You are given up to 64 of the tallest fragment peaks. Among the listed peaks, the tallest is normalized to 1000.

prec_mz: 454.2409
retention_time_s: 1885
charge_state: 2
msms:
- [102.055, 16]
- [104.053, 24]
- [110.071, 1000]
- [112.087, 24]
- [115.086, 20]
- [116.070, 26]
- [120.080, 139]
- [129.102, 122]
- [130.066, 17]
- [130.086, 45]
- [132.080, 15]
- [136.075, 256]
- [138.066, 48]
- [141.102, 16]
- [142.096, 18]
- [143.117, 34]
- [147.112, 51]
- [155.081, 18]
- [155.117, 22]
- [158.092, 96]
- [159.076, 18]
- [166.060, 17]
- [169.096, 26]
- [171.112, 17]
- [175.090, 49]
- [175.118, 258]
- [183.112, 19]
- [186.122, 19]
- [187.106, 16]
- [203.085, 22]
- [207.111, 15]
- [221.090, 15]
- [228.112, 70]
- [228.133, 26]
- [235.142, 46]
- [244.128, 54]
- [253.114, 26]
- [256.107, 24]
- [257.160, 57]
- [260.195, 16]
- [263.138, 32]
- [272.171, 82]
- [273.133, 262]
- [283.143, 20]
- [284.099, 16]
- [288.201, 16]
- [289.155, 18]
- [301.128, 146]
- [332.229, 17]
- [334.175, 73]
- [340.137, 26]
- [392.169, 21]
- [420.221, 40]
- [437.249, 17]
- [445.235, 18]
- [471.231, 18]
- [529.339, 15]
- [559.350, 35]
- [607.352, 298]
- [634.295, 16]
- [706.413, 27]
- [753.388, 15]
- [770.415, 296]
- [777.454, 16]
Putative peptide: HYGIYVR - very high, 98%
Modifications: none; Mass error: -4.3 ppm
Explained peaks:
- 110.071: H immonium
- 112.087: R-17 immonium
- 136.075: Y immonium
- 143.117: internal GI-28
- 158.092: y1-17
- 171.112: internal GI
- 175.118: y1
- 221.090: internal YG
- 235.142: internal YV-28
- 257.160: y2-17
- 263.138: internal YV
- 273.133: a2
- 301.128: b2
- 334.175: internal YGI
- 340.137: b3-18
- 420.221: y3-17
- 437.249: y3
- 445.235: p-18^2+
- 471.231: b4
- 607.352: y5
- 634.295: b5
- 753.388: y6-17
- 770.415: y6

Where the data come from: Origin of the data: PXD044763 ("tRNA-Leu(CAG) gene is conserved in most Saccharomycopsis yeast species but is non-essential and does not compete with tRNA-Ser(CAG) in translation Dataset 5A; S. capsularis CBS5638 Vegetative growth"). Taxon: Saccharomycopsis capsularis. Sample details: strain: CBS5638; material: cells; time: 3 days (vegetative growth); medium: YPD agar. Proteolysis: trypsin. These are HCD spectra acquired on Q Exactive.